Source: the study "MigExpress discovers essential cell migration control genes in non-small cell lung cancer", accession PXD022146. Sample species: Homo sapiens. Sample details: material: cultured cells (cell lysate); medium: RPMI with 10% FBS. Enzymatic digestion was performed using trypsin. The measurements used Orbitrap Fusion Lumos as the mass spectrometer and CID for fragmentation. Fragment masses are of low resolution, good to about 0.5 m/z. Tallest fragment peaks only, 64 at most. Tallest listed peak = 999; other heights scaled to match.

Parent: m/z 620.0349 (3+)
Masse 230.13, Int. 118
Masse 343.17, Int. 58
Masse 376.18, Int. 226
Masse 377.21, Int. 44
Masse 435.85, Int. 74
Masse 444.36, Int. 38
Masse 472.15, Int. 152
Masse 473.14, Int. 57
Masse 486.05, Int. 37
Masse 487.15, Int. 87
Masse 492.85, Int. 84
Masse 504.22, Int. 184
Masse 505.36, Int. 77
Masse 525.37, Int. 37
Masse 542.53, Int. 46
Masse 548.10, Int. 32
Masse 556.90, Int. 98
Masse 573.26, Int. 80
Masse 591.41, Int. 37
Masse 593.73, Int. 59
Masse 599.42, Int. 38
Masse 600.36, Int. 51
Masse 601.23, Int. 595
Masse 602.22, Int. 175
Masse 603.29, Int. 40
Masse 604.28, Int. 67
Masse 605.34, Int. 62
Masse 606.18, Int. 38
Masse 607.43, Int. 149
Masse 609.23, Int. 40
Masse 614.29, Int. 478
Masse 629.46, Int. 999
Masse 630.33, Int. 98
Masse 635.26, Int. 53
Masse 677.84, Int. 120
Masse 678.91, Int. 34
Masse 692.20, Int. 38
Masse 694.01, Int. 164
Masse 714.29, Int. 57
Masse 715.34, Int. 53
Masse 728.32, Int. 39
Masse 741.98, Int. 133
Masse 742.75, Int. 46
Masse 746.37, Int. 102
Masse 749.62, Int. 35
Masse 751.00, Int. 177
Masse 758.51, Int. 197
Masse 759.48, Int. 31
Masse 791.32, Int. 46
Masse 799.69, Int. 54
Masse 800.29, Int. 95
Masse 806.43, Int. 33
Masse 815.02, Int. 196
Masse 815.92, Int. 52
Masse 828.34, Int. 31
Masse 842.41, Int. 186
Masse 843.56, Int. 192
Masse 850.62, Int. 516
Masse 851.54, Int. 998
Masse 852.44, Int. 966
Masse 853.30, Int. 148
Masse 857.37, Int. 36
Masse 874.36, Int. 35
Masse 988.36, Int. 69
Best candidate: [+229.1629]-LEELRNQELQK[+229.1629]
Conf.: 99%
Precursor mass error: +5.5 ppm
Bond coverage: 9 of 10
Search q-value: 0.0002
Source protein: Paraspeckle component 1 (PSPC1, Q8WXF1)
Protein positions: 334-344
Protein's organism: Homo sapiens
Precursor neutral mass: 1857.083 Da
Residues whose order the peaks leave open: E8-L9
Explained peaks:
629.46,y_8^2
601.23,b_3
614.29,precursor-H2O^3
376.18,y_1
758.51,y_10^2
504.22,y_2
602.22,b_3 M+1
694.01,y_9^2
472.15,b_2
741.98,b_10^2
677.84,b_9^2
746.37,y_4
556.90,b_7^2
487.15,y_2-NH3
492.85,b_6^2
505.36,y_2 M+1
435.85,b_5^2
343.17,b_1
473.14,b_2 M+1
714.29,b_4
377.21,y_1 M+1
728.32,y_4-H2O
857.37,y_5-NH3
874.36,y_5